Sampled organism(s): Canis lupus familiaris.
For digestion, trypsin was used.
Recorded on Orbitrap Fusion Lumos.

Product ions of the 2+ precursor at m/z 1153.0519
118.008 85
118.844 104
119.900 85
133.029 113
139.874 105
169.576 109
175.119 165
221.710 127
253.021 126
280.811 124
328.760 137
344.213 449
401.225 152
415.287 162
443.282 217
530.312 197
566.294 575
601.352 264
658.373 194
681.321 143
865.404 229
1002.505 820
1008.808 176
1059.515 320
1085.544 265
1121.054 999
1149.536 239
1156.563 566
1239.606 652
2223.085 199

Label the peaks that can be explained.
y1	175.119
y4	566.294
y5	681.321
y7	865.404
y9	1059.515
y10	1156.563
b1	344.213
b2	443.282
b3	530.312
b4	601.352
b5	658.373
b8	1002.505
b9	1149.536
y11-CH4SO	1239.606
b9-CH4SO	1085.544
a2	415.287
parent-CH4SO(2+)	1121.054

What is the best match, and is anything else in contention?
(+229.16)-NVSAGTQDM(+15.99)PPPPSDYVER, confident, 99%

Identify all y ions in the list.
y1, y4, y5, y7, y9 and y10.

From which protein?
Occludin (OCLN, Q28269), residues 299 to 317; the same sequence is also encoded elsewhere (other genes: 1).

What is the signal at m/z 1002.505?
The peak at m/z 1002.505 belongs to b8, i.e. the first 8 residues (NVSAGTQD), charge 1+.